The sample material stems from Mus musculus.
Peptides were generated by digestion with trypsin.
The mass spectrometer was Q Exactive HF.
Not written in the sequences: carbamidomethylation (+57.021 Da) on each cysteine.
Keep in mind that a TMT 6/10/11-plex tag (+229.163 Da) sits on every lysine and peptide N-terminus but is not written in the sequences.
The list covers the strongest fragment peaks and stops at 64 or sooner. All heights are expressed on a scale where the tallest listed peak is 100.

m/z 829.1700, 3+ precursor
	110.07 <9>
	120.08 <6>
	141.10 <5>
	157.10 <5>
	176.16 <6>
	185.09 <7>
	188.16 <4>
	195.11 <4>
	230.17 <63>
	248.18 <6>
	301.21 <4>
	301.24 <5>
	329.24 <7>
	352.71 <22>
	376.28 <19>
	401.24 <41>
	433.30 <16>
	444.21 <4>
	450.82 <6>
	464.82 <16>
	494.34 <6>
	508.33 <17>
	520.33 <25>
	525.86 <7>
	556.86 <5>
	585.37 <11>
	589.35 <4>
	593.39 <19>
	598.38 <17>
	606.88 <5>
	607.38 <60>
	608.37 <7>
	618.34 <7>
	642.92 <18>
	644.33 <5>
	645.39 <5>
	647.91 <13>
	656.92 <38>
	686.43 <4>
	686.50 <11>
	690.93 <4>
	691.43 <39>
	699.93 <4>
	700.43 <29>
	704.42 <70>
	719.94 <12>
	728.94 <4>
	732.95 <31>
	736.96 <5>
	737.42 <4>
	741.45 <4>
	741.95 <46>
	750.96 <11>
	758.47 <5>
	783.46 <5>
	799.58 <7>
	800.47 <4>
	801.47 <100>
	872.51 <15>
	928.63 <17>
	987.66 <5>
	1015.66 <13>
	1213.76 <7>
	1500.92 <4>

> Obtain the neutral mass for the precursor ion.
Take the m/z, subtract 1.00728, multiply what remains by 3, and you get 2484.488 Da.

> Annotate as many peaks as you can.
376.28 = y1 +K, 433.30 = y2 +G, 520.33 = y3 +S, 704.42 = y5 +PS, 352.71 = y5++, 801.47 = y6 +P, 401.24 = y6++, 872.51 = y7 +A, 329.24 = b1 +V, 686.50 = b2 +K, 799.58 = b3 +L, 928.63 = b4 +E, 464.82 = b4++, 1015.66 = b5 +S, 508.33 = b5++, 556.86 = b6++ +P, 1213.76 = b7 +T, 607.38 = b7++, 656.92 = b8++ +V, 700.43 = b9++ +S, 1500.92 = b10 +T, 750.96 = b10++, 589.35 = y4-H2O, 783.46 = y6-H2O, 598.38 = b7-H2O++, 647.91 = b8-H2O++, 691.43 = b9-H2O++, 741.95 = b10-H2O++, 301.24 = a1, 987.66 = a5, 157.10 = int(SP-CO), 185.09 = int(SP), 195.11 = int(PP), 230.17 = whole tag

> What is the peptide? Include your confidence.
VKLESPTVSTLAPPSSGK
Match probability: 0.99